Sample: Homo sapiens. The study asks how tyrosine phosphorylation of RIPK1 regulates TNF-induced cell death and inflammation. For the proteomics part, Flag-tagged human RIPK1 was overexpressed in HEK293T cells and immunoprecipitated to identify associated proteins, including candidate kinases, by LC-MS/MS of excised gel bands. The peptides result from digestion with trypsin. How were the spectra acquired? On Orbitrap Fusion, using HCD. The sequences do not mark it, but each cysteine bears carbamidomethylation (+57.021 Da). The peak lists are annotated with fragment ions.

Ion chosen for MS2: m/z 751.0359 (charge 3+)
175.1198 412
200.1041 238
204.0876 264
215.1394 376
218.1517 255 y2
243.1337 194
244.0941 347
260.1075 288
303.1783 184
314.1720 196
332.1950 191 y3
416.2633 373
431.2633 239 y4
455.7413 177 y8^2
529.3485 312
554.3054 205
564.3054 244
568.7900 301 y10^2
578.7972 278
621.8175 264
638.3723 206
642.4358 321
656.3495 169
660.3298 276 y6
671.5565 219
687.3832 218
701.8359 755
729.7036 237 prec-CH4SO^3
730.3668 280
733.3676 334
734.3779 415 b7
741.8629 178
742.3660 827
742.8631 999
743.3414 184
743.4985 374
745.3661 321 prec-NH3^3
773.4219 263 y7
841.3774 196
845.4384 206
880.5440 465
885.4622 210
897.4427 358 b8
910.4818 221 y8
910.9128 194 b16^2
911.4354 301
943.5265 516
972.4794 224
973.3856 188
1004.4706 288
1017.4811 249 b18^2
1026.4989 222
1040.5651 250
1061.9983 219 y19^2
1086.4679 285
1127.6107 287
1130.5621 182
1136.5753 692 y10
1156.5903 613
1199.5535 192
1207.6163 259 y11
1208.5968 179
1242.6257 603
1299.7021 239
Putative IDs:
#1 KNGGTLYYM[Oxidation]APEHLNDVNAK, 0.99
Modifications: oxidation on M9 | Elemental formula: C98H151N27O32S | Calculated monoisotopic mass: 2250.0739 Da | Explained intensity: 25% | Backbone bonds with an ion: 11 of 19 | Taxon: Homo sapiens | Residues whose order the peaks leave open: N2-Y7, P11-E12, N15-D16, A19-K20